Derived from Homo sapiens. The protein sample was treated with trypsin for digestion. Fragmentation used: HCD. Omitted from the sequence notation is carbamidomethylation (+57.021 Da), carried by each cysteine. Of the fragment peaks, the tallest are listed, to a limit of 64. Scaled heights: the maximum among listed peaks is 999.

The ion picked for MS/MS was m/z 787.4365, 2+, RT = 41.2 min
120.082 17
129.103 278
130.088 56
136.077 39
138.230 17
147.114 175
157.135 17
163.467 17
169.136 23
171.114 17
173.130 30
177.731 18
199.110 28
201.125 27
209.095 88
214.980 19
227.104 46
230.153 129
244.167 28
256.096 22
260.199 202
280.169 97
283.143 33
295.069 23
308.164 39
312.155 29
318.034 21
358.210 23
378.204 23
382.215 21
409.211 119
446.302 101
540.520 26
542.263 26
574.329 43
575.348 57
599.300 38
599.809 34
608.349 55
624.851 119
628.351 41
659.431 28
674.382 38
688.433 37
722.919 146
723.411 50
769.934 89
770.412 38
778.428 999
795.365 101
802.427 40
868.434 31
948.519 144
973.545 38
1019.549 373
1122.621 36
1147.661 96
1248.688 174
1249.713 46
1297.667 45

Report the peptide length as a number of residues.
It contains 14 residues.

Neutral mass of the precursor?
1572.858 Da [(m/z − 1.00728) × 2].

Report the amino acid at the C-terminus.
Lysine, symbol K.

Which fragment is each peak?
* 778.428 = parent-H2O++
* 1019.549 = y(9)
* 129.103 = y(1)-H2O
* 260.199 = y(2)
* 147.114 = y(1)
* 1248.688 = y(11)
* 722.919 = y(13)++
* 948.519 = y(8)
* 230.153 = int TK
* 624.851 = y(11)++
* 409.211 = b(4)-H2O
* 446.302 = y(4)
* 1147.661 = y(10)
* 209.095 = b(2)-H2O
* 575.348 = y(5)
* 130.088 = y(1)-NH3
* 608.349 = b(6)-H2O
* 227.104 = b(2)
* 1297.667 = b(12)-NH3
* 574.329 = y(10)++
* 802.427 = y(7)-NH3
* 308.164 = b(3)-H2O
* 599.300 = b(11)-H2O++
* 674.382 = y(12)++
* 688.433 = y(6)
* 868.434 = b(8)-H2O
* 173.130 = int VT-CO
* 199.110 = a(2)
* 201.125 = int VT
* 378.204 = b(7)++

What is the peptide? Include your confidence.
* EPVTKAEMLESVIK (99%)

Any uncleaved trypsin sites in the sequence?
The missed-cleavage count is 1, with no cut after K5.

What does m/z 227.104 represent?
m/z 227.104 = b(2); the first 2 residues (EP), charge 1+.

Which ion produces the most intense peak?
The peak at m/z 778.428 is the ion parent-H2O++, which here means the whole peptide after loss of water.

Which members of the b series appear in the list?
b2 and b7.